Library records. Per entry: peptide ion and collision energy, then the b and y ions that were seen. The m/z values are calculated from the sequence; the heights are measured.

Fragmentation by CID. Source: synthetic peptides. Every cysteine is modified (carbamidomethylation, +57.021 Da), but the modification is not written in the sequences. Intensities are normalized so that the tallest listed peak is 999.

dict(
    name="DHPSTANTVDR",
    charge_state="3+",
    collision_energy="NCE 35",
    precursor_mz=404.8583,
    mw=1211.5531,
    peak_list=[
    (253.093, 916, "b2"),
    (290.146, 500, "y2"),
    (302.656, 666, "y5^2+"),
    (305.135, 500, "b6^2+"),
    (362.156, 416, "b7^2+"),
    (389.214, 999, "y3"),
    (412.680, 500, "b8^2+"),
    (462.215, 583, "b9^2+"),
    (490.262, 333, "y4"),
    (519.728, 416, "b10^2+"),
    (538.226, 333, "b5"),
    (604.305, 250, "y5"),
    (609.263, 916, "b6"),
    (723.306, 333, "b7")
]
)

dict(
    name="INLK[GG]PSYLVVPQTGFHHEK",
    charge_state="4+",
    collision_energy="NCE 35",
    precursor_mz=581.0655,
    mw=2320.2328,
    peak_list=[
    (228.134, 90, "b2"),
    (292.182, 10, "b4^2+"),
    (340.708, 10, "b5^2+"),
    (341.218, 70, "b3"),
    (349.174, 10, "y5^2+"),
    (360.846, 50, "y9^3+"),
    (384.224, 20, "b6^2+"),
    (393.868, 30, "y10^3+"),
    (413.214, 20, "y3"),
    (426.891, 40, "y11^3+"),
    (428.209, 10, "y7^2+"),
    (464.586, 110, "y12^3+"),
    (465.756, 100, "b7^2+"),
    (492.238, 20, "y8^2+"),
    (518.940, 70, "y13^3+"),
    (522.298, 240, "b8^2+"),
    (540.765, 999, "y9^2+"),
    (547.951, 30, "y14^3+"),
    (550.273, 30, "y4"),
    (571.832, 160, "b9^2+"),
    (590.299, 360, "y10^2+"),
    (621.366, 90, "b10^2+"),
    (637.016, 20, "b16^3+"),
    (639.833, 539, "y11^2+"),
    (661.015, 190, "y16^3+"),
    (669.893, 10, "b11^2+"),
    (680.409, 20, "b5"),
    (682.702, 40, "b17^3+"),
    (696.375, 290, "y12^2+"),
    (697.342, 90, "y5"),
    (698.709, 539, "y17^3+"),
    (725.716, 10, "b18^3+"),
    (733.922, 10, "b12^2+"),
    (736.724, 70, "y18^3+"),
    (754.363, 20, "y6"),
    (767.441, 30, "b6"),
    (777.907, 120, "y13^2+"),
    (784.446, 20, "b13^2+"),
    (812.956, 20, "b14^2+"),
    (821.423, 50, "y14^2+"),
    (855.411, 20, "y7"),
    (869.949, 80, "y15^2+"),
    (930.504, 50, "b7"),
    (1043.588, 20, "b8"),
    (1080.522, 20, "y9"),
    (1142.657, 10, "b9")
]
)

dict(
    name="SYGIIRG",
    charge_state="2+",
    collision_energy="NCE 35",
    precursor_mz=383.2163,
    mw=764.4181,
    peak_list=[
    (232.140, 20, "y2"),
    (251.103, 440, "b2"),
    (308.124, 50, "b3"),
    (339.700, 20, "y6^2+"),
    (345.224, 290, "y3"),
    (421.208, 150, "b4"),
    (458.309, 30, "y4"),
    (515.330, 999, "y5"),
    (534.292, 20, "b5")
]
)

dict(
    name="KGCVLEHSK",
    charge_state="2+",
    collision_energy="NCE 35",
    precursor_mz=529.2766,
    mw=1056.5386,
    peak_list=[
    (234.145, 187, "y2"),
    (371.204, 375, "y3"),
    (412.708, 187, "b7^2+"),
    (436.718, 187, "y7^2+"),
    (445.223, 125, "b4"),
    (456.224, 250, "b8^2+"),
    (465.229, 687, "y8^2+"),
    (500.246, 375, "y4"),
    (558.307, 125, "b5"),
    (613.330, 187, "y5"),
    (687.349, 375, "b6"),
    (712.399, 125, "y6"),
    (824.408, 624, "b7"),
    (872.429, 125, "y7"),
    (911.440, 562, "b8"),
    (929.451, 999, "y8")
]
)

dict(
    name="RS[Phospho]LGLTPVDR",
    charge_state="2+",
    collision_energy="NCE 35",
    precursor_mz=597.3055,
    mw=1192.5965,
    peak_list=[
    (175.119, 170, "y1"),
    (290.146, 50, "y2"),
    (304.152, 30, "b5^2+"),
    (324.107, 250, "b2"),
    (354.676, 30, "b6^2+"),
    (389.214, 30, "y3"),
    (437.191, 20, "b3"),
    (452.736, 20, "b8^2+"),
    (486.267, 999, "y4"),
    (494.212, 100, "b4"),
    (510.250, 60, "b9^2+"),
    (519.255, 50, "y9^2+"),
    (587.315, 509, "y5"),
    (607.296, 280, "b5"),
    (700.399, 100, "y6"),
    (708.344, 210, "b6"),
    (757.420, 340, "y7"),
    (870.504, 420, "y8"),
    (904.465, 120, "b8"),
    (1019.492, 390, "b9"),
    (1037.503, 30, "y9")
]
)

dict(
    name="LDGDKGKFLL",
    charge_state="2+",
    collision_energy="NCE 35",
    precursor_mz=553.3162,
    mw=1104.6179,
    peak_list=[
    (229.118, 219, "b2"),
    (245.186, 122, "y2"),
    (286.140, 24, "b3"),
    (353.237, 49, "y6^2+"),
    (392.254, 49, "y3"),
    (401.167, 158, "b4"),
    (410.750, 12, "y7^2+"),
    (431.227, 97, "b8^2+"),
    (439.261, 999, "y8^2+"),
    (487.769, 926, "b9^2+"),
    (496.774, 512, "y9^2+"),
    (520.349, 61, "y4"),
    (529.262, 97, "b5"),
    (577.371, 207, "y5"),
    (586.283, 37, "b6"),
    (705.466, 171, "y6"),
    (714.378, 256, "b7"),
    (820.493, 37, "y7"),
    (861.446, 366, "b8"),
    (877.514, 195, "y8"),
    (974.531, 134, "b9"),
    (992.541, 73, "y9")
]
)

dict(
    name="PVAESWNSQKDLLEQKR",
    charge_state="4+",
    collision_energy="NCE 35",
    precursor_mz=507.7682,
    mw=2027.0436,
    peak_list=[
    (197.128, 30, "b2"),
    (337.203, 10, "y5^2+"),
    (393.745, 130, "y6^2+"),
    (397.208, 10, "b4"),
    (415.570, 10, "y10^3+"),
    (431.272, 30, "y3"),
    (451.259, 10, "y7^2+"),
    (484.240, 20, "b5"),
    (515.306, 20, "y8^2+"),
    (544.622, 140, "y13^3+"),
    (560.315, 60, "y4"),
    (579.336, 10, "y9^2+"),
    (587.636, 90, "y14^3+"),
    (611.315, 999, "y15^3+"),
    (621.791, 100, "b11^2+"),
    (622.852, 130, "y10^2+"),
    (644.338, 180, "y16^3+"),
    (673.399, 20, "y5"),
    (678.333, 20, "b12^2+"),
    (679.873, 90, "y11^2+"),
    (772.913, 30, "y12^2+"),
    (816.429, 130, "y13^2+"),
    (880.950, 30, "y14^2+")
]
)